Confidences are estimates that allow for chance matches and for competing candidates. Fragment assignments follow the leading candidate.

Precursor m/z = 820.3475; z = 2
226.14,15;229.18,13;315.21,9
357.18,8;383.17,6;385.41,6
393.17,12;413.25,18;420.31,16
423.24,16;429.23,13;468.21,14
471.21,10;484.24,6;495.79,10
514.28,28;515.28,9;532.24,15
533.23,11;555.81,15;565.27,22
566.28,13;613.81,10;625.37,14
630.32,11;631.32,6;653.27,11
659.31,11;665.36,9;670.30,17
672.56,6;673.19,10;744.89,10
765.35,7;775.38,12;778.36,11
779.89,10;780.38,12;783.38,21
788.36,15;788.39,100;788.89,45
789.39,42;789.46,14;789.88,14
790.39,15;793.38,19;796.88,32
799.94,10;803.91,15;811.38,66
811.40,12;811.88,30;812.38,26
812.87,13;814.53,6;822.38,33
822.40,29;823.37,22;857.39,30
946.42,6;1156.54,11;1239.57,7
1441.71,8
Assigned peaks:
- y(5), 565.27
- y(7), 857.39
- y(7) 2+, 429.23
- y(10), 1156.54
- b(4), 484.24
- b(6), 670.30
- b(7), 783.38
- b(8), 946.42
- b(6)-NH3, 653.27
- b(7)-H2O, 765.35
- b(7)-H2O 2+, 383.17
- p-H2O 2+, 811.38
Shortlist:
* HSMQGEIYEDAM[+15.9949]GR, very likely
Modifications: oxidation on M12
Molecular formula: C66H102N20O25S2
Mass error: +2.3 ppm
Cleavages seen: 5 of 13

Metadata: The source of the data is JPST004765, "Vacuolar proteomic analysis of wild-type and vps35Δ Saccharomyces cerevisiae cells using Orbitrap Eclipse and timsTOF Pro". The analysed material came from Saccharomyces cerevisiae. Sample conditions: strain: BY4741; material: isolated vacuoles; genotype: vps35 deletion; time: stationary phase. Protease: trypsin. Fragment tolerance: 0.5 m/z.